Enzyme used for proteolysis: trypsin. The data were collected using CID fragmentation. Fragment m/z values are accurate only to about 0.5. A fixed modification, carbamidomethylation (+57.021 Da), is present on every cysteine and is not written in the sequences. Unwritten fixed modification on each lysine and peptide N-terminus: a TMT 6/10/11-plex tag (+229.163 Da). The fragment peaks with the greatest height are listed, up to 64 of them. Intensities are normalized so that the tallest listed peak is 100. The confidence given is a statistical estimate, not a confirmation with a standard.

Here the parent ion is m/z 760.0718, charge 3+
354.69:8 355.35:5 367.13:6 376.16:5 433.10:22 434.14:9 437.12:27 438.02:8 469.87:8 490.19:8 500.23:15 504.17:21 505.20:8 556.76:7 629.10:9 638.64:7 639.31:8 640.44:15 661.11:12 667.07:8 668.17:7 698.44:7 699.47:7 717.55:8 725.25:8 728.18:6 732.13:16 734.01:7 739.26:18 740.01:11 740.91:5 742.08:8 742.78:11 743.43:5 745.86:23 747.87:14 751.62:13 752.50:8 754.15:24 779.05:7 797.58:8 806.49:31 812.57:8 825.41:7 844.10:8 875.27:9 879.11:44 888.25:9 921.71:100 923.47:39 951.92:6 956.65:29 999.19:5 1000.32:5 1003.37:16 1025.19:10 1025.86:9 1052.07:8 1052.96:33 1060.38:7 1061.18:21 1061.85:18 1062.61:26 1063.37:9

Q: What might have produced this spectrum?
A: HYVLQELVETERDYVR
Confidence: high

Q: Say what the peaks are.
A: 354.69 y5^2; 367.13 b1; 437.12 y3; 438.02 y3 iso1; 469.87 y7^2; 500.23 b6^2; 640.44 y10^2; 754.15 p-H2O^3; 825.41 y13^2; 875.27 y14^2; 921.71 b13^2; 956.65 y15^2; 1003.37 b14^2; 1052.96 b15^2